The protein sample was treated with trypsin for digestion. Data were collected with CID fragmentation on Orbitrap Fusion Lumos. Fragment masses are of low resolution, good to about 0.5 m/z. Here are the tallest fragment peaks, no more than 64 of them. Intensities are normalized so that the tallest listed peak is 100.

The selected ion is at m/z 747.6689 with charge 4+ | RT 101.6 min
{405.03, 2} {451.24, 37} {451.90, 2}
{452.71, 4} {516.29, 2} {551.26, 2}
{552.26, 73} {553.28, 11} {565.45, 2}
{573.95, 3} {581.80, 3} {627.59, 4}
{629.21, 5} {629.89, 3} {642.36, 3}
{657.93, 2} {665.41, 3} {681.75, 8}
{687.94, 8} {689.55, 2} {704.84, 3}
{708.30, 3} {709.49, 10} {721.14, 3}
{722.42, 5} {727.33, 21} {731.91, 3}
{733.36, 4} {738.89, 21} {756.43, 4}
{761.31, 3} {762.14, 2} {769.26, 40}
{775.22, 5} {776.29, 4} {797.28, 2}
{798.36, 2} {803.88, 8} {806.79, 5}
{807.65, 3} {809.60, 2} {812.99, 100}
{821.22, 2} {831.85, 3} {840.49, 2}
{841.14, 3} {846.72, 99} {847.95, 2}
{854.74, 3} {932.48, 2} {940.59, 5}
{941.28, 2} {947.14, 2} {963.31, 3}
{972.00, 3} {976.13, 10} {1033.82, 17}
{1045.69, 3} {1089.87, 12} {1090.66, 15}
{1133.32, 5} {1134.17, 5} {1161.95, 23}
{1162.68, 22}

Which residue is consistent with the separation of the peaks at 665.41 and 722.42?
The match is glycine (G): gap 57.01, residue mass 57.02.

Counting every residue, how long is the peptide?
Peptide length = 23 residues.

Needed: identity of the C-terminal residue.
K, that is, lysine.

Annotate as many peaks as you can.
451.24 is y1 +K(+304.21) | 552.26 is y2 +T | 665.41 is y3 +I | 722.42 is y4 +G | 972.00 is y15^2 | 932.48 is b7 | 1045.69 is b8 +I | 687.94 is b11^2 +TEV | 940.59 is b15^2 | 976.13 is b16^2 +A | 1033.82 is b17^2 +D | 1089.87 is b18^2 +L | 1161.95 is b20^2 +SG | 553.28 is y2 13C

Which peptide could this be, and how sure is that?
(+304.21)-SVLGDVGITEVFSDRADLSGITK(+304.21), confident, 99%

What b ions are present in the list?
b7, b8, b11, b15, b16, b17, b18 and b20.

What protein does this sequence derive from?
Alpha-1-antiproteinase (SERPINA1, P34955, Bos taurus), residues 323 to 345.

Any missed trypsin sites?
1 missed: after R15.